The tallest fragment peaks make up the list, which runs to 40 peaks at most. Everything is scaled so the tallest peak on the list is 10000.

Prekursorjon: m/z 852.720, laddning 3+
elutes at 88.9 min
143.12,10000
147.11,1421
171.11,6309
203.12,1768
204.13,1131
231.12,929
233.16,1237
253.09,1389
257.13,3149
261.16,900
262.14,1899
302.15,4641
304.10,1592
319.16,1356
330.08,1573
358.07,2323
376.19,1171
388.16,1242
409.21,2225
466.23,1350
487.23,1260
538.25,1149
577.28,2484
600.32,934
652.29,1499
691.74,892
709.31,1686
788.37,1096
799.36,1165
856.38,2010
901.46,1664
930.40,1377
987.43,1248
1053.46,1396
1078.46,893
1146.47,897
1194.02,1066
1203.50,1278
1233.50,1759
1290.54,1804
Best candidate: AVMVSHYIHDLSSE(cam)MFNEFDK
Reliability: 0.30
Competing matches: AVMVSHYIHDLSSEM(cam)FNEFDK (confidence 0.15); AVMVSHYIH(cam)DLSSEMFNEFDK (confidence 0.10); AVMVSHYIHDLSSEMFNEFD(cam)K (confidence 0.05); another sequence or form (confidence 0.40)
The site of the modification is ambiguous.
Fragment ions for the first candidate: 147.11 y1, 262.14 y2, 409.21 y3, 538.25 y4, 652.29 y5, 799.36 y6, 930.40 y7, 1203.50 y9, 1290.54 y10, 1078.46 y17²⁺, 171.11 b2, 302.15 b3, 788.37 b7, 901.46 b8, 577.28 b10²⁺, 143.12 a2, 203.12 internal VM-CO, 231.12 internal VM, 253.09 internal HD, 388.16 internal SHY, 487.23 internal VSHY

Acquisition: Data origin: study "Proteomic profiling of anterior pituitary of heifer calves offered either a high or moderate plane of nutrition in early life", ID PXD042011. The sample derives from Bos taurus. Sample details: material: anterior pituitary; treatment: high plane of nutrition; time: 21 weeks of age. Proteolysis: trypsin. Instrument: Q Exactive HF (fragmentation by HCD).